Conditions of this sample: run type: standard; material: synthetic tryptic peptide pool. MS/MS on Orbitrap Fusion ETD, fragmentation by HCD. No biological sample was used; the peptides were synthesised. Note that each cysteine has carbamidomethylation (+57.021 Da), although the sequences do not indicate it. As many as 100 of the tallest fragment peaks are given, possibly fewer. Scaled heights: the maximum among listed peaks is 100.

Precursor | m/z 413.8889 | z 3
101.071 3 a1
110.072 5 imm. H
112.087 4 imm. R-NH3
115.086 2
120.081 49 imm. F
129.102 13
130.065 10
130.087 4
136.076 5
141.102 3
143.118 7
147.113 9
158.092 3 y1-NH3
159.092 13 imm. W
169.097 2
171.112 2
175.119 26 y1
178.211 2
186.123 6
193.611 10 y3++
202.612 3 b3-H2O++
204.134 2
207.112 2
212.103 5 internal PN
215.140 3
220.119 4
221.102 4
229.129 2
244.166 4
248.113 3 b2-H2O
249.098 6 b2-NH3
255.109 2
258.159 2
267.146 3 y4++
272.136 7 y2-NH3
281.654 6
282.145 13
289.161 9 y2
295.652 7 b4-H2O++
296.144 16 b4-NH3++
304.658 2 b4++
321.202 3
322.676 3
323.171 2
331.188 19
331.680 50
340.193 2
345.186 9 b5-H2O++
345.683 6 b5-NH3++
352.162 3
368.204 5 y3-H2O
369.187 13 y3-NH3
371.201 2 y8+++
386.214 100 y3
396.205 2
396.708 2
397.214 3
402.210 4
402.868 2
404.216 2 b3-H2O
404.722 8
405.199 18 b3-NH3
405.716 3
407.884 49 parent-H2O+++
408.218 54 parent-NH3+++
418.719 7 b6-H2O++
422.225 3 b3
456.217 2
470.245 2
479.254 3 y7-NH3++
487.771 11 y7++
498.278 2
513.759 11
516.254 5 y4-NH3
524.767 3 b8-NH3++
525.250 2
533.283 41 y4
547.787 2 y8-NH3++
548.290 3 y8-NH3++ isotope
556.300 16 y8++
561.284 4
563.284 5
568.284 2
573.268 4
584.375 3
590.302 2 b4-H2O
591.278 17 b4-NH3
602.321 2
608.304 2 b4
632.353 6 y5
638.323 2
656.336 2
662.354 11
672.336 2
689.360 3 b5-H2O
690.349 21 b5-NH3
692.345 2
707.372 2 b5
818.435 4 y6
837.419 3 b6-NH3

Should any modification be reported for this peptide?
No modification to report.

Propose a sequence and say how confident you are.
1. QHRWVFPNR [0.99]